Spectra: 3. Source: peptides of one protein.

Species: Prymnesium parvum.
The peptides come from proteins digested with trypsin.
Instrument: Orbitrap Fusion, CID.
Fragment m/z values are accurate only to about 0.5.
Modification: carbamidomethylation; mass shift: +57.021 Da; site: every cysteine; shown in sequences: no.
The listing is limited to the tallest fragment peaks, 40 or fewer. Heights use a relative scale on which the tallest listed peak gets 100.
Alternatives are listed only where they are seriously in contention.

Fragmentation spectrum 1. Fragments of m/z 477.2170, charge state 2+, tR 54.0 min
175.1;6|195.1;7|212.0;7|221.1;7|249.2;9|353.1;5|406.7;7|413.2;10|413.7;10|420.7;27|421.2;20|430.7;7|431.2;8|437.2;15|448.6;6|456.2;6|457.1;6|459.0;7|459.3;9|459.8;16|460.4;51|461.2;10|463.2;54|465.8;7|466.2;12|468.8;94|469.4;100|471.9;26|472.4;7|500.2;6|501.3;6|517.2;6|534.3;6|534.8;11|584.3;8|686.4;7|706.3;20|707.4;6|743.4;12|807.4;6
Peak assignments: 175.1 -> y1 | 437.2 -> y3 | 584.3 -> y4 | 420.7 -> y7++ | 212.0 -> b2 | 517.2 -> b5 | 195.1 -> b2-NH3 | 353.1 -> b4-NH3 | 500.2 -> b5-NH3
Ranked matches:
- NPGTFMMR	very strong, 99%

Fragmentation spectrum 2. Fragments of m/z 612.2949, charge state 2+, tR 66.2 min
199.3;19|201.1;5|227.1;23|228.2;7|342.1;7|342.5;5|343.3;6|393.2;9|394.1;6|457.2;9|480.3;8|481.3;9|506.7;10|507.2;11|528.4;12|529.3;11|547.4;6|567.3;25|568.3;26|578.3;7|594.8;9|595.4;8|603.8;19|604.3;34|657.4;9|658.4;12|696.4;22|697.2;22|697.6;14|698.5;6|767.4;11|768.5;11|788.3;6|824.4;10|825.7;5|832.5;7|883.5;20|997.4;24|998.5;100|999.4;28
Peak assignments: 393.2 -> y3 | 480.3 -> y4 | 567.3 -> y5 | 696.4 -> y6 | 767.4 -> y7 | 997.4 -> y9 | 227.1 -> b2 | 342.1 -> b3 | 457.2 -> b4 | 528.4 -> b5 | 657.4 -> b6 | 199.3 -> a2 | 604.3 -> p-NH3++
Ranked matches:
- LLDDAESSFAR	very strong, 99%

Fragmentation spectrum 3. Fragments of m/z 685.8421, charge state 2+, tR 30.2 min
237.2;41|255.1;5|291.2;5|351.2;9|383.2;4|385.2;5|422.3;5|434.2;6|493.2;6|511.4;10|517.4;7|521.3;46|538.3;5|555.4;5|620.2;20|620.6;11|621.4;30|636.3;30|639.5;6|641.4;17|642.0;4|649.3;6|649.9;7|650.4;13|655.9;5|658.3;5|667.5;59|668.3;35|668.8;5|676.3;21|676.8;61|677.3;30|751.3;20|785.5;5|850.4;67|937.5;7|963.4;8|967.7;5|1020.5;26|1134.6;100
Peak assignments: 434.2 -> y3 | 650.4 -> y5 | 751.3 -> y6 | 850.4 -> y7 | 963.4 -> y8 | 1020.5 -> y9 | 1134.6 -> y10 | 636.3 -> y11++ | 237.2 -> b2 | 351.2 -> b3 | 521.3 -> b5 | 620.2 -> b6 | 937.5 -> b9 | 493.2 -> a5 | 676.8 -> p-H2O++
Ranked matches:
- VHNGIVTSEQMR	very strong, 99%

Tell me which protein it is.
Ferredoxin--nitrite reductase, chloroplastic (AB1Y20_004709, A0AB34IXA9).

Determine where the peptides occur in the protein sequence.
LLDDAESSFAR (44-54), NPGTFMMR (136-143), VHNGIVTSEQMR (146-157).

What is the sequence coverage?
They cover 5% of the protein, 31 of its 608 residues.